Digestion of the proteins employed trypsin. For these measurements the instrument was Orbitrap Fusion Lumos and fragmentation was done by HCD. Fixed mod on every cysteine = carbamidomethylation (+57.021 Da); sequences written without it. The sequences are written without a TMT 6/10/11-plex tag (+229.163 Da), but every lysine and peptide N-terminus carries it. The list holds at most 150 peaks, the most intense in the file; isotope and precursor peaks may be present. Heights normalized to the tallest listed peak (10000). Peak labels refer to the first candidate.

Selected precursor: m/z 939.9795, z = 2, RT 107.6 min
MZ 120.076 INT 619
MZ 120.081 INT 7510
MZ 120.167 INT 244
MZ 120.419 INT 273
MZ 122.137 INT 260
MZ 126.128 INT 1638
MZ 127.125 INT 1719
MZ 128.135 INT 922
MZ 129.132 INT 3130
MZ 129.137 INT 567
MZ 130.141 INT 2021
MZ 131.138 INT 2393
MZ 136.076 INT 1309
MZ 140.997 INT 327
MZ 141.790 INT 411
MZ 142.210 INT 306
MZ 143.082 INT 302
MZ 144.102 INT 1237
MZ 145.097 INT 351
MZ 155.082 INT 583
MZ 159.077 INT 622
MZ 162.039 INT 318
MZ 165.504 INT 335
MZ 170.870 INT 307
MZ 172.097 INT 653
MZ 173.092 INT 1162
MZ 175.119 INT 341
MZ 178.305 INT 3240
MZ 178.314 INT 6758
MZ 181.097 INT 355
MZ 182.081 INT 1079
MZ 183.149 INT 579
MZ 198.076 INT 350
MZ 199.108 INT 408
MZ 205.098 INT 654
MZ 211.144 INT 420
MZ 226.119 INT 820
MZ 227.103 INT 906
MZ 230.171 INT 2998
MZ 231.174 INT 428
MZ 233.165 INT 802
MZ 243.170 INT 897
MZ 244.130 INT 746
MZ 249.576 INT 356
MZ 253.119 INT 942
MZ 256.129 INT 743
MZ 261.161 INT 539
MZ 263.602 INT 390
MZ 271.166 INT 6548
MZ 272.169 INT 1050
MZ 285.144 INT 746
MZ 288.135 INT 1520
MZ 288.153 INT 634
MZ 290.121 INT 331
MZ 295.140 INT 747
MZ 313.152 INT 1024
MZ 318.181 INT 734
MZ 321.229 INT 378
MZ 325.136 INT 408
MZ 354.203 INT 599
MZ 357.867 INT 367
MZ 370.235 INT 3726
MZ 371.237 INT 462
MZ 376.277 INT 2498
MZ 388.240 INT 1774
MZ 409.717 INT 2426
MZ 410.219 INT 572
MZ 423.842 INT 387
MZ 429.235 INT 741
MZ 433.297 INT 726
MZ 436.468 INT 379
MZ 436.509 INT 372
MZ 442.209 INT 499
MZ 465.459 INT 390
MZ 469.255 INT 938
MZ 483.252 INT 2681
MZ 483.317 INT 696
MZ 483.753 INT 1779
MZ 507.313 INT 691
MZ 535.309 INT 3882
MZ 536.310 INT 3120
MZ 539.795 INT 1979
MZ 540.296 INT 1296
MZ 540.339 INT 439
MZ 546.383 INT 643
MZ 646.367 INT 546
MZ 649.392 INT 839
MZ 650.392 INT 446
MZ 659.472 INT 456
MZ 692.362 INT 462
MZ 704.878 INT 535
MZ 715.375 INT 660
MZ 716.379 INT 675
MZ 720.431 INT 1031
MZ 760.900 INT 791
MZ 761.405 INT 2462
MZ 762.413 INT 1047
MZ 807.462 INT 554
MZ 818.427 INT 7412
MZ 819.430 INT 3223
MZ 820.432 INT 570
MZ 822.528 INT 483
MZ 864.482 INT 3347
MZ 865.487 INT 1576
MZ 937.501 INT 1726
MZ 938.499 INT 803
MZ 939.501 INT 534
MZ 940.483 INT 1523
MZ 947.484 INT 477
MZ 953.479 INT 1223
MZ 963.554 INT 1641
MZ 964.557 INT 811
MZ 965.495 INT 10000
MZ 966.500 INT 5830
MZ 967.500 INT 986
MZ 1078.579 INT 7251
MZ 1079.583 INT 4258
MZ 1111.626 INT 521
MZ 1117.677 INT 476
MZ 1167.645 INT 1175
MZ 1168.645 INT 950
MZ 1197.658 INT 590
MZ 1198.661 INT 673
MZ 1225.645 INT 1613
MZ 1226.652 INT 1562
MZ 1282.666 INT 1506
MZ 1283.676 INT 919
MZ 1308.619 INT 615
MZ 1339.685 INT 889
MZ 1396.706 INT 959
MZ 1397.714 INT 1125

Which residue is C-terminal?
Y, tyrosine.

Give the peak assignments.
| m/z | ion |
|---|---|
| 182.081 | y1 |
| 253.119 | y2 |
| 388.240 | b2 |
| 535.309 | b3 |
| 761.405 | b5 |
| 818.427 | b6 |
| 965.495 | b7 |
| 1078.579 | b8 |
| 1225.645 | b9 |
| 1282.666 | b10 |
| 947.484 | b7-18 |
| 507.313 | a3 |
| 937.501 | a7 |
| 1197.658 | a9 |
| 226.119 | int(ATA-18) |
| 244.130 | int(ATA) |
| 318.181 | int(GFL) |
| 120.081 | imm F |
| 136.076 | imm Y |
| 230.171 | cleaved tag |
| 126.128 | reporter |
| 127.125 | reporter |
| 128.135 | reporter |
| 129.132 | reporter |
| 129.137 | reporter |
| 130.141 | reporter |
| 131.138 | reporter |
| 231.174 | cleaved tag M+1 |
| 762.413 | b5 M+1 |
| 819.430 | b6 M+1 |
| 820.432 | b6 M+2 |
| 938.499 | a7 M+1 |
| 939.501 | a7 M+2 |
| 966.500 | b7 M+1 |
| 967.500 | b7 M+2 |
| 1079.583 | b8 M+1 |
| 1198.661 | a9 M+1 |
| 1226.652 | b9 M+1 |
| 1283.676 | b10 M+1 |

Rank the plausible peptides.
ASFPEGFLFGTATAAY [secure]

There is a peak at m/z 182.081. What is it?
The ion at m/z 182.081 is y1, corresponding to the last residue (Y), charge 1+.

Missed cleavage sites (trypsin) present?
Zero missed sites.

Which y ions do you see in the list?
y1 and y2.

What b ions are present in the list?
b2, b3, b5, b6, b7, b8, b9 and b10.